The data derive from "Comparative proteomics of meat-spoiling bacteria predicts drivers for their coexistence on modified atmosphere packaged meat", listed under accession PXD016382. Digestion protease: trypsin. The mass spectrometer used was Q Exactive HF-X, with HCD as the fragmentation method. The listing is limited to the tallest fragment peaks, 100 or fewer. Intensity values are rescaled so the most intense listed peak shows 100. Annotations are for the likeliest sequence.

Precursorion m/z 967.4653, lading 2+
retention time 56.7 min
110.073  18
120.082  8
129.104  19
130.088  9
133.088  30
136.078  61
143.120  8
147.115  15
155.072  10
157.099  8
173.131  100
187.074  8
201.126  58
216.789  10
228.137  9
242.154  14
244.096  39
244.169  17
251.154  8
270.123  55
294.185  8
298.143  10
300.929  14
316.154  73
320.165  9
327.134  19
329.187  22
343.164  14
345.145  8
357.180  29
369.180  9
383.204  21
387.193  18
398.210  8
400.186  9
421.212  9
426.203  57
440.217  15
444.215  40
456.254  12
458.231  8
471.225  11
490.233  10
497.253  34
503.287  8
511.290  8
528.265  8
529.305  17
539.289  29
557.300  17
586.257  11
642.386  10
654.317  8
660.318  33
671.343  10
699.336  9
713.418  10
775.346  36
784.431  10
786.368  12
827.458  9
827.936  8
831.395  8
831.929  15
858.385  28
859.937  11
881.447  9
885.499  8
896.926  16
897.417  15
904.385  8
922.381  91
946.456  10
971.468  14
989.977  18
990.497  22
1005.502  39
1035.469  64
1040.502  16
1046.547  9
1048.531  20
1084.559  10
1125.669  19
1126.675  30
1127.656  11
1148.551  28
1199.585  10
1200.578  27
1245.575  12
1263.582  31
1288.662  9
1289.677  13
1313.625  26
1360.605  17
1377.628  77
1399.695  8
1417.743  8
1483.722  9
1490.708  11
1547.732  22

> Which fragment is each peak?
270.123 [y2], 383.204 [y3], 497.253 [y4], 660.318 [y5], 775.346 [y6], 922.381 [y7], 1035.469 [y8], 1148.551 [y9], 1263.582 [y10], 1377.628 [y11], 1490.708 [y12], 1547.732 [y13], 201.126 [b2], 316.154 [b3], 387.193 [b4], 444.215 [b5], 557.300 [b6], 671.343 [b7], 786.368 [b8], 858.385 [y7-CH4SO], 971.468 [y8-CH4SO], 1084.559 [y9-CH4SO], 1199.585 [y10-CH4SO], 1245.575 [y10-H2O], 1313.625 [y11-CH4SO], 1360.605 [y11-NH3], 298.143 [b3-H2O], 369.180 [b4-H2O], 426.203 [b5-H2O], 539.289 [b6-H2O], 654.317 [b7-NH3], 881.447 [b9-H2O], 173.131 [a2], 529.305 [a6], 187.074 [int. DA], 228.137 [int. IN], 242.154 [int. AGI], 244.096 [int. DAG], 251.154 [int. LH], 343.164 [int. IND], 357.180 [int. DAGI], 400.186 [int. GIND], 456.254 [int. INDL], 528.265 [int. YNLH], 110.073 [Imm-H], 136.078 [Imm-Y]

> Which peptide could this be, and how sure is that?
TVDAGINDLIM(ox)DYNLHN
How sure: 0.99

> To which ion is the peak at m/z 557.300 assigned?
m/z 557.300 = b6; the first 6 residues (TVDAGI), charge 1+.

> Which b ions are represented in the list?
b2, b3, b4, b5, b6, b7 and b8.